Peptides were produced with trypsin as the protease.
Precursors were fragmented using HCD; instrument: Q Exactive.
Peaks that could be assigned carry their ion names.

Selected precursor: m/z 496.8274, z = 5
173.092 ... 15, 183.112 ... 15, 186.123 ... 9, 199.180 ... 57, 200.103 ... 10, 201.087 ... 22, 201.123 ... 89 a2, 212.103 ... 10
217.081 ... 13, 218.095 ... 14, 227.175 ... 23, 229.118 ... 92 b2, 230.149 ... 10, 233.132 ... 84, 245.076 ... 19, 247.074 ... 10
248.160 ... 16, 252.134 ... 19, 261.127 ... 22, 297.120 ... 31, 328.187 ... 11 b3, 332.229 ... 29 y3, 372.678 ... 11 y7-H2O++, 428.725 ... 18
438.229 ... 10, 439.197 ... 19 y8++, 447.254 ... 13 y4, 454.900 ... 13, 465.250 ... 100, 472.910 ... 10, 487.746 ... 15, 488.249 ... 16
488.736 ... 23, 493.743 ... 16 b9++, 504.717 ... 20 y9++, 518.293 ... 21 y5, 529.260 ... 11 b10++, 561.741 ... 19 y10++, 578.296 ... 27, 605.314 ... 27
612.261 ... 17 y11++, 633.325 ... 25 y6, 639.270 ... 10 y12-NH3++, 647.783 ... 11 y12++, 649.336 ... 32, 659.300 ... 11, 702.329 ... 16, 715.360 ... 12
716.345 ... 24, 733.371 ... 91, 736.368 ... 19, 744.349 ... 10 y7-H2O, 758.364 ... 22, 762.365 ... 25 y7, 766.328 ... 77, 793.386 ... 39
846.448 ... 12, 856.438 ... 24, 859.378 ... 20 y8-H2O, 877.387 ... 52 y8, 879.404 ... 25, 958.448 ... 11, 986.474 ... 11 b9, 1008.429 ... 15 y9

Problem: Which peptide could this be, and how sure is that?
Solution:
* VEVTKDEGQAEATNMDEDADGKK (prob. 0.99)

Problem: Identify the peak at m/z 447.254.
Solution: m/z 447.254 is identified as y4, representing the last 4 residues (DGKK), charge 1+.

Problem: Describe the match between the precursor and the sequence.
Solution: The expected m/z is 496.8277, making the error -0.6 ppm.

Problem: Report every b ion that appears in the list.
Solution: b2, b3, b9 and b10.